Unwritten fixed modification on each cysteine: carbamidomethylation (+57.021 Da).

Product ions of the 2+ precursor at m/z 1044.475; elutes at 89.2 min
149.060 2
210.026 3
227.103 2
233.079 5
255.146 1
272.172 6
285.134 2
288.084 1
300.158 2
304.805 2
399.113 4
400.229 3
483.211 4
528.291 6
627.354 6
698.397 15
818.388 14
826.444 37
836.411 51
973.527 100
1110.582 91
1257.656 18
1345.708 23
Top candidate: (ac)-SGDDPETSFHFQAVQQPR
Match probability: 99%
Molecular formula: C90H130N26O32
Explained intensity: 86%
Backbone bonds with an ion: 10 of 17
Observed mass: 2086.935 Da
Residues whose order the peaks leave open: S1-D4, P5-S8, P17-R18
Explained peaks:
| m/z | ion |
|---|---|
| 272.172 | y2+ |
| 400.229 | y3+ |
| 528.291 | y4+ |
| 627.354 | y5+ |
| 698.397 | y6+ |
| 826.444 | y7+ |
| 973.527 | y8+ |
| 1110.582 | y9+ |
| 1257.656 | y10+ |
| 836.411 | y14++ |
| 255.146 | y2-NH3+ |
| 399.113 | b4-H2O+ |
| 227.103 | internal PE |
| 285.134 | internal FH |
| 288.084 | internal GDD |

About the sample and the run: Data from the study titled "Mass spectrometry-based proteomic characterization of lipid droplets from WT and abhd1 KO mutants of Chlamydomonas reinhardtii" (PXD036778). The specimen is from Chlamydomonas reinhardtii. Conditions of this sample: material: isolated lipid droplets; treatment: nitrogen starvation; genotype: abhd1-2 knockout. Cleaved with trypsin. MS instrument: Q Exactive HF.